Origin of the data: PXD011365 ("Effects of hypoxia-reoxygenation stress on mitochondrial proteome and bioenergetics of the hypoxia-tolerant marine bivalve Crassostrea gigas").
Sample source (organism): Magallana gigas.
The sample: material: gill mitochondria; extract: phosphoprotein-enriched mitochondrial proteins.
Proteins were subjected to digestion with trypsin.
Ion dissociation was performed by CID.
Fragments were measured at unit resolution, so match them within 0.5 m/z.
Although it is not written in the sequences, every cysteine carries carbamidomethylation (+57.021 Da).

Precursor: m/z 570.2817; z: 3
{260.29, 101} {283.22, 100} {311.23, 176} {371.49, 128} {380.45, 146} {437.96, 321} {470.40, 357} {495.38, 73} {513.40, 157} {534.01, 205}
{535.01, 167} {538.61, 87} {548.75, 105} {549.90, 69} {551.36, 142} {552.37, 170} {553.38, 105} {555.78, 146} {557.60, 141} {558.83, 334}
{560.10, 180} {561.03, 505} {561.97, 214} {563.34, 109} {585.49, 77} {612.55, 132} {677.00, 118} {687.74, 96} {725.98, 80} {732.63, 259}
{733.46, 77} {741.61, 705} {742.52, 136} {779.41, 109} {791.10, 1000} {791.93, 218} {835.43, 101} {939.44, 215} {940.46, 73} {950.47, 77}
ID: KVEEFSDDENQIKK - 0.99
Mods: none
Theoretical neutral mass: 1707.8315 Da
Matched intensity: 36%
Backbone bonds with an ion: 8 of 13
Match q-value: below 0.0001
Fragment annotation: {"791.10": "y13(2+)", "741.61": "y12(2+)", "437.96": "y7(2+)", "380.45": "y6(2+)", "612.55": "y10(2+)", "677.00": "y11(2+)", "835.43": "b7", "538.61": "y9(2+)", "950.47": "b8", "495.38": "y8(2+)"}